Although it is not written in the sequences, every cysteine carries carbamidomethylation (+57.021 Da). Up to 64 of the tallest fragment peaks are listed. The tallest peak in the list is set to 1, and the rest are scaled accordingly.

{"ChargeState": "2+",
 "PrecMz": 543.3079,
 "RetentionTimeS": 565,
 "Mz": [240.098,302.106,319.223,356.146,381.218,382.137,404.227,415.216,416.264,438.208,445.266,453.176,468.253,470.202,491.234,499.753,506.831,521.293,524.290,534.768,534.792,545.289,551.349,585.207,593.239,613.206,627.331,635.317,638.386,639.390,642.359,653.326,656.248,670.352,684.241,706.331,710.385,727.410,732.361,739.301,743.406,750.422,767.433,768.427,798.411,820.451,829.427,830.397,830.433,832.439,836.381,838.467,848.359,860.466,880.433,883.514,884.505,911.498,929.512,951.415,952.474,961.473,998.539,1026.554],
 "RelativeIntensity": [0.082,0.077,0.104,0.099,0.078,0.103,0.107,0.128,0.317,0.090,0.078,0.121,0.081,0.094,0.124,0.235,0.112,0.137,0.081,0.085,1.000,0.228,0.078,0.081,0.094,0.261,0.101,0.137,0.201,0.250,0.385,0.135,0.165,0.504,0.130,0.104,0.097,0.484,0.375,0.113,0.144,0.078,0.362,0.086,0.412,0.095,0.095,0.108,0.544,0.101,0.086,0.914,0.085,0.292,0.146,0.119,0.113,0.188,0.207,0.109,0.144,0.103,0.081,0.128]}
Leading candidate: RVSTPEQIR
Confidence: 99%
Modifications: none; Molecular formula: C45H80N16O15; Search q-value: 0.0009; Stretches of unproven order: P5-E6
Peaks accounted for: 416.264 -> y3+, 642.359 -> y5+, 743.406 -> y6+, 830.433 -> y7+, 929.512 -> y8+, 670.352 -> b6+, 798.411 -> b7+, 911.498 -> b8+, 524.290 -> b5-NH3+, 653.326 -> b6-NH3+, 534.792 -> p-NH3++
Likely also present: HDEACAWAK (2+, m/z 544.24): 382.137 -> b3+, 404.227 -> y3+, 453.176 -> b4+, 613.206 -> b5+, 684.241 -> b6+, 706.331 -> y6+

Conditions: The sample is from Adineta vaga. The proteins were cleaved with trypsin. Instrument | timsTOF Pro.